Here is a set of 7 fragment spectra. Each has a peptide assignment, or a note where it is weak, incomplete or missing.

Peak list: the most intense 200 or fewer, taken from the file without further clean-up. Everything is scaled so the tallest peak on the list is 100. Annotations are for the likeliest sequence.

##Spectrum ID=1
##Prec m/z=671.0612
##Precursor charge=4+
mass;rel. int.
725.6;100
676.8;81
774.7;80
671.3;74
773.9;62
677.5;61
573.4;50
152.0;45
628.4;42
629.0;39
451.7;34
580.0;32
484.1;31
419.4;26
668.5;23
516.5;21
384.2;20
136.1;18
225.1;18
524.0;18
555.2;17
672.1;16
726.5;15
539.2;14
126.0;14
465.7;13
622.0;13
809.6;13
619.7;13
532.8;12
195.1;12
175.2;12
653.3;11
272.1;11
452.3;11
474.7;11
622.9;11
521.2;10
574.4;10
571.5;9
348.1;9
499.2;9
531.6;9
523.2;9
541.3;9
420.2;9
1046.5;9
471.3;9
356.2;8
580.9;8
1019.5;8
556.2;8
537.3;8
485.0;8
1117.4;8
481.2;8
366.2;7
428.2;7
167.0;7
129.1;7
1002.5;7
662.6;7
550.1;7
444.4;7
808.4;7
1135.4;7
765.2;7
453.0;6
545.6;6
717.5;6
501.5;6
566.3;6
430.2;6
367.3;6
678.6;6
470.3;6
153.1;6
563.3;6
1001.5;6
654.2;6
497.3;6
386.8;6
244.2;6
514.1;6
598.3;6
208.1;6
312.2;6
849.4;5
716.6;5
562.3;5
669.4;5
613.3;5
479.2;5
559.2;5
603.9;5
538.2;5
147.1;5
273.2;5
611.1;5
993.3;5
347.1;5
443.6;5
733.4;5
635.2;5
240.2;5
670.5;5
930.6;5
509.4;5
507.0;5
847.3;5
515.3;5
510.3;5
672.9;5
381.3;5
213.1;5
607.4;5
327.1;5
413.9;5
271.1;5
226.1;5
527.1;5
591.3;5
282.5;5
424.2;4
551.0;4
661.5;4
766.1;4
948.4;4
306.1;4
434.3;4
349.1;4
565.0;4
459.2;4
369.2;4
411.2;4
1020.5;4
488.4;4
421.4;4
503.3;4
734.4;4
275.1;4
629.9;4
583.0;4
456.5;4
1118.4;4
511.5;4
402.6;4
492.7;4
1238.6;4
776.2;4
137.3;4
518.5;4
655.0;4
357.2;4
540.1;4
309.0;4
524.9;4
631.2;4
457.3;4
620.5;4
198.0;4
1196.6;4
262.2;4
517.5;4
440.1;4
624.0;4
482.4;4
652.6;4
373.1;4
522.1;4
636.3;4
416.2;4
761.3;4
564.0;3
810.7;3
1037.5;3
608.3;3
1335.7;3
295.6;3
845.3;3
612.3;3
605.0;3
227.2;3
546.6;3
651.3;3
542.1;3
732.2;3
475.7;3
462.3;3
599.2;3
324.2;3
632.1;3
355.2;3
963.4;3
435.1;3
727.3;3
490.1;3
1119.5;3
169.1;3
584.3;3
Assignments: 725.6 y13++, 676.8 y12++, 774.7 b23-H3PO4+++, 773.9 y14++, 628.4 y11++, 451.7 y12+++, 580.0 y10++, 484.1 y13+++ or b10-H3PO4++, 516.5 y14+++, 225.1 b2, 539.2 b6-H3PO4, 809.6 y15++, 532.8 b10++, 175.2 y1, 531.6 y9++, 356.2 y6++, 808.4 y7, 1135.4 b11, 470.3 b5, 312.2 b3, 369.2 b4, 540.1 b6-H3PO4 isotope, 262.2 y2, 1037.5 b11-H3PO4, 963.4 b9
Plausible peptides: {"SHSGTS[Phospho]PDNTAPPPPPPRPQPSHSR": 0.85, "SHSGT[Phospho]SPDNTAPPPPPPRPQPSHSR": 0.05}
Same sequence; the site is what is uncertain.
Taxon: Mus musculus
Measured neutral mass: 2680.216 Da

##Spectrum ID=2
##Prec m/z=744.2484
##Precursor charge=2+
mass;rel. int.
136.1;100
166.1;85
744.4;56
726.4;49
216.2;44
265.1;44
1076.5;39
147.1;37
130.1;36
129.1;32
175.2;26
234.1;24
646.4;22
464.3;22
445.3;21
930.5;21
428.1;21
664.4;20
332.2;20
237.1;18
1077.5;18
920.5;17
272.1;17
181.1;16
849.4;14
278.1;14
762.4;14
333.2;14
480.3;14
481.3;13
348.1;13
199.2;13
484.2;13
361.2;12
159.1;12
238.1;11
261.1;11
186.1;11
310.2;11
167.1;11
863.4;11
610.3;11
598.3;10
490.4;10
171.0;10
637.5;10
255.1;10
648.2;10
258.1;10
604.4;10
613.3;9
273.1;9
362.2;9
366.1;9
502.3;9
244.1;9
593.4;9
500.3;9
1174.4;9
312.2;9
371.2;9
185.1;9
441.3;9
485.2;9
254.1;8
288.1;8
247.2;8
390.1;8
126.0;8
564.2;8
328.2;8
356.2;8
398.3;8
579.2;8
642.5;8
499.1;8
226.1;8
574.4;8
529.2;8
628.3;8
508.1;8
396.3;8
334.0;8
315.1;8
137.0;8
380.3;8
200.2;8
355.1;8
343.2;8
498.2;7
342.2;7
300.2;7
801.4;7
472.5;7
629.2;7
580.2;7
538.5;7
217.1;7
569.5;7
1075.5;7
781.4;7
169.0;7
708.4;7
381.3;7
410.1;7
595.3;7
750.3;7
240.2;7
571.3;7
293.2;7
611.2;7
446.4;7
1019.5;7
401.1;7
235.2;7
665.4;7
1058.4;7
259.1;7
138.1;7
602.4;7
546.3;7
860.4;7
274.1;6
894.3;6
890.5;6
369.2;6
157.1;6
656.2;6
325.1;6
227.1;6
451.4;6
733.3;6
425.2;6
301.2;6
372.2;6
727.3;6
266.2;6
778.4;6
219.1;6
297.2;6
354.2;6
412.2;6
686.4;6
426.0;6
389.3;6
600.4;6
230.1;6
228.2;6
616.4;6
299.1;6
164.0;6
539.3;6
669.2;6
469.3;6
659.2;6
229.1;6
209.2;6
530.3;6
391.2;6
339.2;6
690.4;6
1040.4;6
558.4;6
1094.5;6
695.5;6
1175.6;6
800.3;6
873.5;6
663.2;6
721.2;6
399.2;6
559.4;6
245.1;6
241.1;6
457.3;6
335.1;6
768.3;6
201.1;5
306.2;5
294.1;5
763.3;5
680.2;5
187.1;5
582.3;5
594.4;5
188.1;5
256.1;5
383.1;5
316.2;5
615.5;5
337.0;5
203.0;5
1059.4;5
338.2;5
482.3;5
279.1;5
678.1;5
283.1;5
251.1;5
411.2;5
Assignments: 216.2 b2, 147.1 y1, 130.1 y1-NH3, 129.1 y1-H2O, 464.3 y3, 849.4 y7-H3PO4, 278.1 y2, 762.4 y6-H3PO4, 199.2 b2-NH3, 159.1 immonium W, 261.1 y2-NH3, 255.1 b3-H2O, 648.2 y5-H3PO4, 1174.4 y10-H3PO4, 579.2 y4, 342.2 b4-H3PO4, 763.3 y6-H3PO4 isotope
Plausible peptides: {"SQGS[Phospho]TSNS[Phospho]DWMK": 0.60, "SQGST[Phospho]SNS[Phospho]DWMK": 0.25, "SQGS[Phospho]TS[Phospho]NSDWMK": 0.05}
Same sequence; the site is what is uncertain.
Taxon: Mus musculus
Measured neutral mass: 1486.482 Da

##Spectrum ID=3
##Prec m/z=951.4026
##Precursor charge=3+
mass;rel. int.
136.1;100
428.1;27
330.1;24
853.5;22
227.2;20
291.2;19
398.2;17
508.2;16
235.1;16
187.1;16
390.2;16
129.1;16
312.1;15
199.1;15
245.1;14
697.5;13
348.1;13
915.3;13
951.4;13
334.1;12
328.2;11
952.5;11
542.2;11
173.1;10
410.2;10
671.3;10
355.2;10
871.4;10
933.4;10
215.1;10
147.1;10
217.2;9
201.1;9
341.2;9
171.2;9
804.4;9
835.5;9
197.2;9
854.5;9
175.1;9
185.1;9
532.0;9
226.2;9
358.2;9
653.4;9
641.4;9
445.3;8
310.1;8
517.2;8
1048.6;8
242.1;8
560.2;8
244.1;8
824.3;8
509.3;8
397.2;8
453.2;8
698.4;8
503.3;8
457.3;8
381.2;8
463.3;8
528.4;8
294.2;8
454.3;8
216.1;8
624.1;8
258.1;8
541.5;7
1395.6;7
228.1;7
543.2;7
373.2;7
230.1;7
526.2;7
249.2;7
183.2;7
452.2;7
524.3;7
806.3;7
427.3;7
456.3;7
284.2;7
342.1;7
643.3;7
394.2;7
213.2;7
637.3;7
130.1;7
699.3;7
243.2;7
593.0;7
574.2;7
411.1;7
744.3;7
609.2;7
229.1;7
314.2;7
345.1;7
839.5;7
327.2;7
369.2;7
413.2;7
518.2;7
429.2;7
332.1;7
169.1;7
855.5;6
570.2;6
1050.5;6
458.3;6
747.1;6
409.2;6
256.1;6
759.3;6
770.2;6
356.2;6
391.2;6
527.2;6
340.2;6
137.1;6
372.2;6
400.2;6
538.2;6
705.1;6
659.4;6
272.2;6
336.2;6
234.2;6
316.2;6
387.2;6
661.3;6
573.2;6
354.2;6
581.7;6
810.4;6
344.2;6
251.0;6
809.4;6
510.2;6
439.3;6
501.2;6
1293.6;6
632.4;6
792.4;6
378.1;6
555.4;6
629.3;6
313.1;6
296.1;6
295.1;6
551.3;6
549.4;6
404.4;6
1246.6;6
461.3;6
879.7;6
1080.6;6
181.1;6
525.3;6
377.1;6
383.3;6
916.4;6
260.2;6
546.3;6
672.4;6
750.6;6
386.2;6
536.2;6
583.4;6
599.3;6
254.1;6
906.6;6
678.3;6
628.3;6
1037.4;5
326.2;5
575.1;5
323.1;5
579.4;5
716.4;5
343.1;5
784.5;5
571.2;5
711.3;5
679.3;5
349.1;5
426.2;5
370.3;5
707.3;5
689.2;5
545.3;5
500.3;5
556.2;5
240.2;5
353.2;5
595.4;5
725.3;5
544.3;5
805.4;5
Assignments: none made
Plausible peptides: no confident match
Measured neutral mass: 2851.186 Da

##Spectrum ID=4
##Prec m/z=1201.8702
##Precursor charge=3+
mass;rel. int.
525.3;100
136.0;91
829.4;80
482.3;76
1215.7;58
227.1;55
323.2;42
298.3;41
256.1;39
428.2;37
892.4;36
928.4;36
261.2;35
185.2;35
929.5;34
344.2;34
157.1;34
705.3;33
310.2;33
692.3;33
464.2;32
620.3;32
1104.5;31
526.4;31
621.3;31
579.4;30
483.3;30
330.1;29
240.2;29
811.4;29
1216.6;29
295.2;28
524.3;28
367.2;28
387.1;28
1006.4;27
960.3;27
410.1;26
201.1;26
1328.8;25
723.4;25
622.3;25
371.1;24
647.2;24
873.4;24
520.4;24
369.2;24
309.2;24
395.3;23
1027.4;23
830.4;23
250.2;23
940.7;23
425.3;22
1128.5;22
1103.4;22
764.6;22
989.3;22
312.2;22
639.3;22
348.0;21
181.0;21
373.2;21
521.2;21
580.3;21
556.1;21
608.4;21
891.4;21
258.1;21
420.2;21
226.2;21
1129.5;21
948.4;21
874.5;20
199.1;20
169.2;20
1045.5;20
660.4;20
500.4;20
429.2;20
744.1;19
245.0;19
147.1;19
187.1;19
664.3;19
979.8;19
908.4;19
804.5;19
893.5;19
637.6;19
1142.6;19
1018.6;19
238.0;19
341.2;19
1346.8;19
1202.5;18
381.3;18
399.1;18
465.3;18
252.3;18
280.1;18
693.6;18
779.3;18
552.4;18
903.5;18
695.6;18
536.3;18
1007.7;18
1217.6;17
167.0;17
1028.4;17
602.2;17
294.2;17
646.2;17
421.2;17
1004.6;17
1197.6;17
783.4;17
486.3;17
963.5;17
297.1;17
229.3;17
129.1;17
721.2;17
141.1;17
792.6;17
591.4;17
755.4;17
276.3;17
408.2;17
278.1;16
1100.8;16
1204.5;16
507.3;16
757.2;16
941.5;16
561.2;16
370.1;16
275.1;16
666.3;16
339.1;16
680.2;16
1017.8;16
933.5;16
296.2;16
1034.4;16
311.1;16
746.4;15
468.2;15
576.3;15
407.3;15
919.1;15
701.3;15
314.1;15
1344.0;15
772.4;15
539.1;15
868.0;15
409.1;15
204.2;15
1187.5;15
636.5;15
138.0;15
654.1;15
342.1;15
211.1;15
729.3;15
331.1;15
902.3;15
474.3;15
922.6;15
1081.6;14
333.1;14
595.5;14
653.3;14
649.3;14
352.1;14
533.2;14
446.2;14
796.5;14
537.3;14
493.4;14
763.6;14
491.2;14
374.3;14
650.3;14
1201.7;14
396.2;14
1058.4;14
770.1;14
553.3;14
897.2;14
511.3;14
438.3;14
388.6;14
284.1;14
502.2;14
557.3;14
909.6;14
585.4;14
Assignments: none made
Plausible peptides: unknown
Measured neutral mass: 3602.589 Da

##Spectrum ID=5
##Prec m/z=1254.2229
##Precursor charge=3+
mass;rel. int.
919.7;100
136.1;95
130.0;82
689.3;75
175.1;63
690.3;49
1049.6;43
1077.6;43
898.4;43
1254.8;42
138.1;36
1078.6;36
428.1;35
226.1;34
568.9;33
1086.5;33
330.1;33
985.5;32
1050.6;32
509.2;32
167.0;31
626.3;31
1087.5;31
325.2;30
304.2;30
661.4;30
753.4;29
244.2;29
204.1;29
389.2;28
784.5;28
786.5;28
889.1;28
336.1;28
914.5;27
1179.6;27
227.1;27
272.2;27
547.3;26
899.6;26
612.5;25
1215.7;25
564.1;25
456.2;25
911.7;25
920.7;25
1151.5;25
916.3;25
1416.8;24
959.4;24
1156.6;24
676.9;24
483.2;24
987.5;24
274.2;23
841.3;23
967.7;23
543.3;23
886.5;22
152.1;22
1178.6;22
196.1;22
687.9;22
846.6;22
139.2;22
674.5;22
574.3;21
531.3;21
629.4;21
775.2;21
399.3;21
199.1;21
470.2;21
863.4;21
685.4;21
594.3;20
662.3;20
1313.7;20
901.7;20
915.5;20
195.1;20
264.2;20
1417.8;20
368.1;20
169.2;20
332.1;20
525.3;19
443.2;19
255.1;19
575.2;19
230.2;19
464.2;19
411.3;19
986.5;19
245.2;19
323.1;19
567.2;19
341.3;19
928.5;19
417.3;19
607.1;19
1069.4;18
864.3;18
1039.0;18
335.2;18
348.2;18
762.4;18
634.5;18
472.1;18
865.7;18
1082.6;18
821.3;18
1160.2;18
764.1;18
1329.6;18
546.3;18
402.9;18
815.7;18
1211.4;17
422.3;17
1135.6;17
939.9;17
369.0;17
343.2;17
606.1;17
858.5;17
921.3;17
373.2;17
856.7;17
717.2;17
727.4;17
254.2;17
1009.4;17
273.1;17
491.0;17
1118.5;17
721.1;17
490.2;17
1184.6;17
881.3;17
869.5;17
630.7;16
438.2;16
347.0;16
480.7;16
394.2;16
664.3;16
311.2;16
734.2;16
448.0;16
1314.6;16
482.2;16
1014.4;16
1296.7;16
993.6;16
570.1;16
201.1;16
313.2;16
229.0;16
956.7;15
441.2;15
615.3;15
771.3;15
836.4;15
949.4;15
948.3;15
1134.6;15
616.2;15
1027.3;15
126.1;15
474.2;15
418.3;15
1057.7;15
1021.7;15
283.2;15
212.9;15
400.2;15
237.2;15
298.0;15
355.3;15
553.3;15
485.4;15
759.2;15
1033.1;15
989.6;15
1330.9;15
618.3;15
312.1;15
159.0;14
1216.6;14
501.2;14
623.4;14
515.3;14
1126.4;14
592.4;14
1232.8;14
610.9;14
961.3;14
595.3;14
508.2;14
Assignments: none made
Plausible peptides: unknown
Measured neutral mass: 3759.647 Da

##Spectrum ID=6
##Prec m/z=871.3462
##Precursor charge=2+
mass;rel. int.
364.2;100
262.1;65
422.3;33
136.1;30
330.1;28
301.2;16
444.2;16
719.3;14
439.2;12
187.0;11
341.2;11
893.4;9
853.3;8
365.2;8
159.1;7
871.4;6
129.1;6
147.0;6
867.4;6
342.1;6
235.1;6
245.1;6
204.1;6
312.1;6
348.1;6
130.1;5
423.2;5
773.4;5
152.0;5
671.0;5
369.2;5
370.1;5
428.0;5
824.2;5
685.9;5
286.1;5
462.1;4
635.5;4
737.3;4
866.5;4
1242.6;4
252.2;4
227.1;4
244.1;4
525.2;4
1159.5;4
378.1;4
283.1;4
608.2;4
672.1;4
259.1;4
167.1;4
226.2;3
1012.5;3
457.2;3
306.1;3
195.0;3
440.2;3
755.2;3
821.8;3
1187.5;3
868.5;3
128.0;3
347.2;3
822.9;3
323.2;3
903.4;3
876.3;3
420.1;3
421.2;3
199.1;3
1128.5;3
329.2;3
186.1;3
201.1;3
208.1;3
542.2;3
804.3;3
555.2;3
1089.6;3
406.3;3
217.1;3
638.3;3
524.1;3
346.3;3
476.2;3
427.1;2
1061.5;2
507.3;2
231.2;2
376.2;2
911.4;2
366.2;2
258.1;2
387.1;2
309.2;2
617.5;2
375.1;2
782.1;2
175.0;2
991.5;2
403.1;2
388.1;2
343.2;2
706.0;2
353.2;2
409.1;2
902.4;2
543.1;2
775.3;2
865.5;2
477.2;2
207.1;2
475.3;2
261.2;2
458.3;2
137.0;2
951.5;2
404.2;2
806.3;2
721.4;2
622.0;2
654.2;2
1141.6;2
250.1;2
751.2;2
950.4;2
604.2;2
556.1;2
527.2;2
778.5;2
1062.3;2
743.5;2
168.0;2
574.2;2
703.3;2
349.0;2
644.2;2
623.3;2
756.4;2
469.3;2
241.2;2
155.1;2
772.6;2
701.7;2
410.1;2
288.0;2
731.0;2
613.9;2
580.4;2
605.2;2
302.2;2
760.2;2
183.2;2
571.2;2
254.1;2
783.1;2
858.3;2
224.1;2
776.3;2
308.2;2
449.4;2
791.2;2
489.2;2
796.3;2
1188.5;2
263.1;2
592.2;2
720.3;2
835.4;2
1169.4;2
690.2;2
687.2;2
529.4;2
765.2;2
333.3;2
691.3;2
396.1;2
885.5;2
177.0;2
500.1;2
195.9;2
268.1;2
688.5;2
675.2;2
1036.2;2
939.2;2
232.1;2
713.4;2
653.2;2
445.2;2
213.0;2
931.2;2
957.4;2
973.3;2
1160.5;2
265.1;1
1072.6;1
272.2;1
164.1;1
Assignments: 301.2 y3, 187.0 b2, 893.4 b9-H3PO4, 159.1 a2, 147.0 y1, 204.1 y2, 369.2 b4-H2O, 286.1 b3, 457.2 y5-H3PO4, 1187.5 b11, 1128.5 y11-H3PO4, 1089.6 b11-H3PO4, 258.1 a3, 387.1 b4, 991.5 b9, 806.3 b8-H2O, 654.2 y6, 751.2 y7, 1188.5 b11 isotope
Plausible peptides: {"DAVTEGNHS[Phospho]PVSS[Phospho]PGK": 0.65, "DAVT[Phospho]EGNHSPVSS[Phospho]PGK": 0.15, "DAVTEGNHS[Phospho]PVS[Phospho]SPGK": 0.05, "none of these": 0.15}
Same sequence; the site is what is uncertain.
Taxon: Mus musculus
Measured neutral mass: 1740.678 Da

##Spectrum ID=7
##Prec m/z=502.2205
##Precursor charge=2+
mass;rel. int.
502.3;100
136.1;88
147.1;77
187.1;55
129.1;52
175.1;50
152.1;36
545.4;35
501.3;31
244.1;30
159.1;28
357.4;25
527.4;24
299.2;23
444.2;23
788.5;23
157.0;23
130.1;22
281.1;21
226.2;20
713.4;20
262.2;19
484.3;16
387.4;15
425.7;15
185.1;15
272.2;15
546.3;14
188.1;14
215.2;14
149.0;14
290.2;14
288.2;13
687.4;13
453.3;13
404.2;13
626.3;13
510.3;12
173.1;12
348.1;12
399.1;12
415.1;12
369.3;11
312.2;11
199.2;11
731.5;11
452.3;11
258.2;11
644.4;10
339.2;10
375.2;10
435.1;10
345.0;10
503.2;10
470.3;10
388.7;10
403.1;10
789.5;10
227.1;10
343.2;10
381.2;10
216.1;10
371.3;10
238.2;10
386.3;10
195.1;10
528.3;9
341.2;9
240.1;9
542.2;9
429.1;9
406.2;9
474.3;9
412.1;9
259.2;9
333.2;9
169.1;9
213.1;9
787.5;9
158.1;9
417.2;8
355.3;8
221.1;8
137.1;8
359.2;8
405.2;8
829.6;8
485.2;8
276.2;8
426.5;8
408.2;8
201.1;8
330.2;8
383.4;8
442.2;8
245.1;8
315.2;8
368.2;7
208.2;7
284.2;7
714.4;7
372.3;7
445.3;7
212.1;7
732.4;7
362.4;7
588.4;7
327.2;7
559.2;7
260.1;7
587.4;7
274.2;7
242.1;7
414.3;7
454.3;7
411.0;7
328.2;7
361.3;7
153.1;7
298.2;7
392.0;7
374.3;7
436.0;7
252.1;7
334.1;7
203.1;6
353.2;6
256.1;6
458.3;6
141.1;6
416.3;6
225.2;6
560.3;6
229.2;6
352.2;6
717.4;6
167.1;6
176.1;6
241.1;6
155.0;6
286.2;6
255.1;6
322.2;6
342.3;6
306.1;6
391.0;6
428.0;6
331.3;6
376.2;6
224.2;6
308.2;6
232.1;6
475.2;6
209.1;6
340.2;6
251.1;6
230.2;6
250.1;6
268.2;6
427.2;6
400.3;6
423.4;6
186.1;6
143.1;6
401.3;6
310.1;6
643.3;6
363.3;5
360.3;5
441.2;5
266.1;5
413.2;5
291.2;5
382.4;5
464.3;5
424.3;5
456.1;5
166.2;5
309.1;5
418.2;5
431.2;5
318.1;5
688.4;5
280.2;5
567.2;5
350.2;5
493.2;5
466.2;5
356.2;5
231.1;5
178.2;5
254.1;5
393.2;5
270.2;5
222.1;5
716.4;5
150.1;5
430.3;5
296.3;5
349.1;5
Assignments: 147.1 y1 or a2, 129.1 y1-H2O, 175.1 b2, 545.4 y5-H3PO4, 244.1 b3-H2O, 444.2 y4-H3PO4 or b5-H2O, 157.0 b2-H2O, 262.2 b3 or y2, 546.3 y5-H3PO4 isotope, 731.5 y7-H3PO4, 644.4 y6-H3PO4 or b7-H3PO4, 375.2 y3, 343.2 b4-H2O, 542.2 y4, 643.3 y5
Plausible peptides: {"SSSVTS[Phospho]IDK": 0.85, "SSSVT[Phospho]SIDK": 0.10}
Same sequence; the site is what is uncertain.
Taxon: Mus musculus
Measured neutral mass: 1002.426 Da

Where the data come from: Sampled organism(s): Mus musculus. Analysis was carried out on Orbitrap Fusion Lumos. The fragment scans are low resolution (about ±0.5 m/z).